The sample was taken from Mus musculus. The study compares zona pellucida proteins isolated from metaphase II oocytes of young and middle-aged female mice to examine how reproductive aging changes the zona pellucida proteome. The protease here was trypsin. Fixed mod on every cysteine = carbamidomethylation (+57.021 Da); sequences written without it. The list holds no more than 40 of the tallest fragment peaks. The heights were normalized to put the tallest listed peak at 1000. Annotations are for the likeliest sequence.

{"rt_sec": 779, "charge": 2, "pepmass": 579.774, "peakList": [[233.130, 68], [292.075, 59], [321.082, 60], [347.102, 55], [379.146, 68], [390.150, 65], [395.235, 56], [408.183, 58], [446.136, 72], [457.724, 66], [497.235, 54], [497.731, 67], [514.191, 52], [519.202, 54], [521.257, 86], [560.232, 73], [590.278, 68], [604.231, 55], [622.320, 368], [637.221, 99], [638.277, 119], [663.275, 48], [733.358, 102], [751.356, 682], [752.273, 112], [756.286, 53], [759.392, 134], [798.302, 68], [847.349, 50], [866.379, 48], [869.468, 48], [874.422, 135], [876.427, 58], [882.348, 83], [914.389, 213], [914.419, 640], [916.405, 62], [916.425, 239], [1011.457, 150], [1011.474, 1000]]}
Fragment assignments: y5 (622.320), y6 (751.356), y7 (914.419), y7^2 (457.724), y8 (1011.474), b3 (408.183), b5 (638.277), b6 (798.302), y6-H2O (733.358), y8-H2O^2 (497.235), y8-NH3^2 (497.731)
ID: FPYETCTIK (high)
Modified residues: only the fixed ones; Molecular formula: C53H79N11O16S; Share of listed intensity explained: 57%; Bonds covered: 6 of 8; From protein: Zona pellucida sperm-binding protein 2 (Zp2, P20239); Residues: 97-105; Measured neutral mass: 1157.533 Da; Residues the ladder does not order: T7-K9